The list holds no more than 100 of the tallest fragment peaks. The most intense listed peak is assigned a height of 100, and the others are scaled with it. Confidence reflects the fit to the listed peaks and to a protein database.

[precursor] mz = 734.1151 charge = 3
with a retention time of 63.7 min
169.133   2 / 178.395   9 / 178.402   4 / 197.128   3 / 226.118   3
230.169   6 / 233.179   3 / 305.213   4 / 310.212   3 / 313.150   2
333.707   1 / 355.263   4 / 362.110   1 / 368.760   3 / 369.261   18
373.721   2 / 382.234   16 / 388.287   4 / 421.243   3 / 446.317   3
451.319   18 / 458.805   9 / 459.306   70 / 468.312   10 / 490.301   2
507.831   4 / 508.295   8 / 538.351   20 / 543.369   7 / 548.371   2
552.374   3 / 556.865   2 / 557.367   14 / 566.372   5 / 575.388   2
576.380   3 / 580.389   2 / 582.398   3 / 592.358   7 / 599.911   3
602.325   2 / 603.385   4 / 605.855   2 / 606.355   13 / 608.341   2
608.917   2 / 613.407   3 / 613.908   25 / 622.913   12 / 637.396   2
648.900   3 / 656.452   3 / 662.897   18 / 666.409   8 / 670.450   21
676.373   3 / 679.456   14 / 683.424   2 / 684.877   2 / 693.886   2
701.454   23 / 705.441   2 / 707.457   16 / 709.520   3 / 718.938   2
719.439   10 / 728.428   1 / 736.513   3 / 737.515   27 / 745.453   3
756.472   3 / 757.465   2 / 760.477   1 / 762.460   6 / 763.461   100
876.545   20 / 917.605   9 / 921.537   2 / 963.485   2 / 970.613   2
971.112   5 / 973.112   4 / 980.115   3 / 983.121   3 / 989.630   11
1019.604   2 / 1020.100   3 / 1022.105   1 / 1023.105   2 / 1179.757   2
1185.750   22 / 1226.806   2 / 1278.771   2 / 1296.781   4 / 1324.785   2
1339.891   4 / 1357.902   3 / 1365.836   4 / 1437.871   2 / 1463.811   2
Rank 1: [TMTpro]-K[TMTpro]PT[Phospho]PVLLPQSK[TMTpro] (prob. 0.99)
Modifications: a TMTpro tag on the N-terminus, a TMTpro tag on K1, phosphorylation on T3 and a TMTpro tag on K11 | Bonds covered: 8 of 10 | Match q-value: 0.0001 | From protein: Translocation protein SEC63 homolog (SEC63, Q9UGP8) | Residues: 535-545 | Taxon: Homo sapiens | Neutral mass: 2199.323 Da | Stretches of unproven order: P2-T3, P4-V5
What each peak is: 763.46 [y4]; 459.31 [b3-H3PO4²⁺]; 737.52 [b1]; 613.91 [b6-H3PO4²⁺]; 701.45 [prec-H3PO4³⁺]; 1185.75 [y8]; 670.45 [b7-H3PO4²⁺]; 538.35 [y2]; 876.55 [y5]; 662.90 [b6²⁺]; 369.26 [b1²⁺]; 451.32 [y1]; 382.23 [y4²⁺]; 557.37 [b5-H3PO4²⁺]; 606.36 [b5²⁺]; 989.63 [y6]; 719.44 [b7²⁺]; 917.61 [b3-H3PO4]; 508.30 [b3²⁺]; 666.41 [y3]; 305.21 [whole tag]; 1339.89 [b7-H3PO4]; 1365.84 [y10-H3PO4]; 507.83 [b4-H3PO4²⁺]; 310.21 [internal PVL]; 745.45 [y4-H2O]; 226.12 [internal PQ]; 197.13 [internal PV]; 709.52 [a1]; 1226.81 [b6-H3PO4]; 1437.87 [b7]; 1324.79 [b6]; 373.72 [y4-NH3²⁺]; 169.13 [internal PV-CO]; 683.42 [y10-H3PO4²⁺]; 313.15 [internal PQS]; 1463.81 [y10]; 333.71 [y3²⁺]

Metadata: The sample material stems from Homo sapiens. Protein cleavage by trypsin. Acquisition: HCD on Orbitrap Fusion Lumos.